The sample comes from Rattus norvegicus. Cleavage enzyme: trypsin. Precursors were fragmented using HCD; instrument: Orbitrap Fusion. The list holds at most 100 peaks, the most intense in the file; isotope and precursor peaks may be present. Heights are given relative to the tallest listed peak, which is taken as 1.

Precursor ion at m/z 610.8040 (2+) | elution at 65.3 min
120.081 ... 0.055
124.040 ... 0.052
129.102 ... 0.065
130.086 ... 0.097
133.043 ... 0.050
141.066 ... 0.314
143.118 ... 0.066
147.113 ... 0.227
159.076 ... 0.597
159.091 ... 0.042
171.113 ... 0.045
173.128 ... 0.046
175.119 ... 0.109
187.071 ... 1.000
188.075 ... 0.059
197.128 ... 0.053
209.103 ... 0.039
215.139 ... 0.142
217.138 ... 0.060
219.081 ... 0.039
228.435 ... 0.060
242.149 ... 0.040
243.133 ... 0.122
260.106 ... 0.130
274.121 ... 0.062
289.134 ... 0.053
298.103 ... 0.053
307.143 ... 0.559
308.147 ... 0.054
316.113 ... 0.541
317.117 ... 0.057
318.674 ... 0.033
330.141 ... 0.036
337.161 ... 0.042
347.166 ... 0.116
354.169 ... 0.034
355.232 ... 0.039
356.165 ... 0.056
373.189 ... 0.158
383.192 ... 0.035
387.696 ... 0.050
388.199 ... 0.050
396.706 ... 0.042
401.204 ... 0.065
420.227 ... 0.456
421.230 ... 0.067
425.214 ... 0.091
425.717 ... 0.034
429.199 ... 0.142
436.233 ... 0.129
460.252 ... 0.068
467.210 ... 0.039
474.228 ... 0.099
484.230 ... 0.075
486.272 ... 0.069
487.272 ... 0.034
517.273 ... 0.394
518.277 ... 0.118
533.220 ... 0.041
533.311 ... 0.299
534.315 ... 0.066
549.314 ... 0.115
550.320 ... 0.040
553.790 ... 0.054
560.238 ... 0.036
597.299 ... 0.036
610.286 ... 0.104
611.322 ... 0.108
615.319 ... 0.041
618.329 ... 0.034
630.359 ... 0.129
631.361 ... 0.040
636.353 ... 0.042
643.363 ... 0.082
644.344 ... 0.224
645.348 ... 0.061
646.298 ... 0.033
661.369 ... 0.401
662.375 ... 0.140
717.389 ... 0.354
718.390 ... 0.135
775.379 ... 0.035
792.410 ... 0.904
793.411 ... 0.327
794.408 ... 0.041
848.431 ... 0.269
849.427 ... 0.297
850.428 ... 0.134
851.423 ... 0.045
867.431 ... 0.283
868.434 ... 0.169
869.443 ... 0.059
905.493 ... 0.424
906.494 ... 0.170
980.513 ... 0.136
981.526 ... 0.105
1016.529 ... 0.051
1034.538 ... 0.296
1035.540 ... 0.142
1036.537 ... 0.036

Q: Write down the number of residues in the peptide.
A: Number of residues: 10.

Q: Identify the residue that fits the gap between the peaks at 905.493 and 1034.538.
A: Peak-to-peak difference 129.045; matches glutamate (E), residue mass 129.043.

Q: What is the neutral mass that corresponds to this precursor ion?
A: Mass (neutral) 1219.593 Da, computed as (m/z − 1.00728) × 2.

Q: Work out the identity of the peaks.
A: 147.11: y1 +K, 307.14: y2 +C[Carbamidomethyl], 420.23: y3 +L, 533.31: y4 +I, 661.37: y5 +Q, 792.41: y6 +M, 396.71: y6++, 905.49: y7 +L, 1034.54: y8 +E, 187.07: b2 +GE, 316.11: b3 +E, 429.20: b4 +L, 560.24: b5 +M, 129.10: y1-H2O, 130.09: y1-NH3, 289.13: y2-H2O, 644.34: y5-NH3, 775.38: y6-NH3, 388.20: y6-NH3++, 1016.53: y8-H2O, 298.10: b3-H2O, 159.08: a2, 401.20: a4, 215.14: internal EL-CO, 242.15: internal QI, 243.13: internal EL, 260.11: internal MQ, 274.12: internal LC[Carbamidomethyl], 355.23: internal QIL, 373.19: internal LMQ, 486.27: internal LMQI, 133.04: imm(C(cam)), 188.08: b2 isotope, 308.15: y2 isotope, 317.12: b3 isotope, 421.23: y3 isotope, 487.27: internal LMQI isotope, 534.32: y4 isotope, 645.35: y5-NH3 isotope, 662.38: y5 isotope, 793.41: y6 isotope, 794.41: y6 2nd isotope, 906.49: y7 isotope, 1035.54: y8 isotope, 1036.54: y8 2nd isotope

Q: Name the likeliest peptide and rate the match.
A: GEELMQILC[Carbamidomethyl]K, probability 99%
Looks chimeric with: HAQVISSSGIMSLGIGDR/3 at m/z 609.98, with 175.12: y1, 209.10: b2, 337.16: b3, 347.17: y3, 436.23: b4, 460.25: y4, 517.27: y5, 549.31: b5, 630.36: y6, 717.39: y7, 848.43: y8, 867.43: b9, 980.51: b10